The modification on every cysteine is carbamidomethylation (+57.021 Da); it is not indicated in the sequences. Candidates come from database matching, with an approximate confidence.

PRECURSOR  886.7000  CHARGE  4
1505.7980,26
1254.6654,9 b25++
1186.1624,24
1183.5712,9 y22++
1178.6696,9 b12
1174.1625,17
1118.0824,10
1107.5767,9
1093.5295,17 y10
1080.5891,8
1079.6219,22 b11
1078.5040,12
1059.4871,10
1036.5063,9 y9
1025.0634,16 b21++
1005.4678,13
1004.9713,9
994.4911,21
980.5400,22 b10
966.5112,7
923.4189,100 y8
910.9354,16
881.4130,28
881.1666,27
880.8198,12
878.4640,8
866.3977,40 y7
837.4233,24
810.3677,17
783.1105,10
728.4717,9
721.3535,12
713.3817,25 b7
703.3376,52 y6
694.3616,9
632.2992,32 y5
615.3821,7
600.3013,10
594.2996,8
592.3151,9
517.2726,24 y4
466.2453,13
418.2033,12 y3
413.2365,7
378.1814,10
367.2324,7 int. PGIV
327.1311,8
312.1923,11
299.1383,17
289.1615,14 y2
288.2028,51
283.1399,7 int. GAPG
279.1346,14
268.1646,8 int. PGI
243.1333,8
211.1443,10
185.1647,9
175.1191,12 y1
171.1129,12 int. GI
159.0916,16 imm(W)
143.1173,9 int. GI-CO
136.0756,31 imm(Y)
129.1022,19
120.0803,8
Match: IKDEVGAPGIVVGVSVDGKEVWSEGLGYADVENR (0.90)
Modified residues: none | Chemical formula: C156H247N41O53 | Mass error: -5.2 ppm | Share of listed intensity explained: 48% | Bonds covered: 15 of 33 | Protein match: Serine beta-lactamase-like protein LACTB, mitochondrial (LACTB, P83111) | Measured neutral mass: 3542.771 Da

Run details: Source organism: Homo sapiens. Digestion was done with trypsin. Fragmentation was carried out by HCD.